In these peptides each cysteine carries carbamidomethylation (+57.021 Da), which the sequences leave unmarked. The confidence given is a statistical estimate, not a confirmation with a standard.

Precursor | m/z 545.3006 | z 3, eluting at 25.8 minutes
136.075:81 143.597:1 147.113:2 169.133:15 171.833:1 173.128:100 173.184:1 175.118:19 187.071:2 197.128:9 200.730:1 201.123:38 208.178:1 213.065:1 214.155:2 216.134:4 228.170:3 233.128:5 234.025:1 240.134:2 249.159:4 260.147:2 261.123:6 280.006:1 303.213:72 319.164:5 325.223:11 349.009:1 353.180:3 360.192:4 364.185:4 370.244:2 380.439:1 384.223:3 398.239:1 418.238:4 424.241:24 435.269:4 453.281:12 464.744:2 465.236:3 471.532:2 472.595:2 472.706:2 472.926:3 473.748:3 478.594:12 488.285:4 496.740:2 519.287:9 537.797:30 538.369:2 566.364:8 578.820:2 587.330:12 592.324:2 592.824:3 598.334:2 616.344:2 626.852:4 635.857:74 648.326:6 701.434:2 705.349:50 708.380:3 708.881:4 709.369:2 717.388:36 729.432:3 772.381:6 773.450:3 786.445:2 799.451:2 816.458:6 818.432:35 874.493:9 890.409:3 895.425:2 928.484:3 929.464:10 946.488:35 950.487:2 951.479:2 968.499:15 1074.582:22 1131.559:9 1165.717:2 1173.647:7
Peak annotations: 173.128 [a2], 136.075 [immonium Y], 635.857 [y11(2+)], 303.213 [y2], 705.349 [y6], 201.123 [b2], 717.388 [y12(2+)], 946.488 [y8], 818.432 [y7], 537.797 [y9(2+)], 424.241 [y11(3+)], 1074.582 [y9], 175.118 [y1], 169.133 [int PV-CO], 453.281 [int PVKQ], 478.594 [y12(3+)], 587.330 [y10(2+)], 325.223 [int PVK], 929.464 [y8-NH3], 197.128 [int PV], 519.287 [y4], 566.364 [int PVKQI], 1173.647 [y10], 816.458 [b7], 648.326 [y5], 261.123 [int YP], 233.128 [int YP-CO], 364.185 [b3], 626.852 [y11-H2O(2+)], 360.192 [int YPV], 708.881 [y12-NH3(2+)], 488.285 [int YPVK], 418.238 [y3], 928.484 [y8-H2O], 473.748 [y8(2+)], 228.170 [int VK], 353.180 [y6(2+)], 708.380 [y12-H2O(2+)], 465.236 [y8-NH3(2+)], 578.820 [y10-NH3(2+)], 370.244 [int KQI], 260.147 [y4(2+)], 464.744 [y8-H2O(2+)], 187.071 [int GE], 143.597 [y2-NH3(2+)]
Sequence: SLYPVKQIGETDKR (prob. 0.99)
Mods: none
Molecular formula: C72H120N20O23
Explained intensity: 87%
Backbone bonds with an ion: 12 of 13
Source protein: DNA gyrase subunit B (gyrB, A5FHP2)
Location: 154-167
Stretches of unproven order: S1-L2

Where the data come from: Sample: Flavobacterium johnsoniae UW101. Sample conditions: strain: UW101; extract: SDS-PAGE gel bands, trypsin digest. The peptides come from proteins digested with trypsin. What were the spectra measured on? Orbitrap Fusion Lumos.